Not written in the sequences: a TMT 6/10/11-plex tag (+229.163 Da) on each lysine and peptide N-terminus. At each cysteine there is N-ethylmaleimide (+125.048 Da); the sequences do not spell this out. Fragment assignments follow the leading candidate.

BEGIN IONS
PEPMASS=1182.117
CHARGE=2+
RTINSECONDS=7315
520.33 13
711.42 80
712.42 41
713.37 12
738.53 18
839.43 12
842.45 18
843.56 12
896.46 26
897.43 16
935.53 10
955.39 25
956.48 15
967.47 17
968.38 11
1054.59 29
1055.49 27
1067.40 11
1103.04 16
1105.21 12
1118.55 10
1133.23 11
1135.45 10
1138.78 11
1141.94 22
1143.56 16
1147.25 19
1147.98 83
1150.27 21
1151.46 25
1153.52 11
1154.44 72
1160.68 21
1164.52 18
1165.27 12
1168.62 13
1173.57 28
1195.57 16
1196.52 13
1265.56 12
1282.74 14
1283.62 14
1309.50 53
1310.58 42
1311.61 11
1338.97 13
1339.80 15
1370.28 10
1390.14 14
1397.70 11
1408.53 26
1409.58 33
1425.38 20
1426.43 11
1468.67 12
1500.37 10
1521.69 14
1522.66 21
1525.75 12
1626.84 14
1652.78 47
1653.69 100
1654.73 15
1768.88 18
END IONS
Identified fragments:
mz,ion
520.33,y3
738.53,y5
839.43,y6
896.46,y7
967.47,y8
1195.57,y9
1309.50,y10
1408.53,y11
1521.69,y12
1652.78,y13
711.42,b5
842.45,b6
955.39,b7
1054.59,b8
1168.62,b9
712.42,b5 M+1
843.56,b6 M+1
897.43,y7 M+1
956.48,b7 M+1
968.38,y8 M+1
1196.52,y9 M+1
1310.58,y10 M+1
Suggested sequence: LGPVDMLVNCAGTSMSGK - secure, 99%
Modifications: only the fixed ones; Cleavages seen: 10 of 17; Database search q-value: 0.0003; Organism: Mus musculus; Order not fixed by the main ion series: L1-D5, S14-M15, S16-K18

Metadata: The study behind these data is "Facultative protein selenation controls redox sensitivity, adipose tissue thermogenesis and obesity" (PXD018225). Sample: Mus musculus. Protein digestion was performed with trypsin. Which instrument and fragmentation? LTQ Orbitrap Velos and CID. The fragment scans are low resolution (about ±0.5 m/z).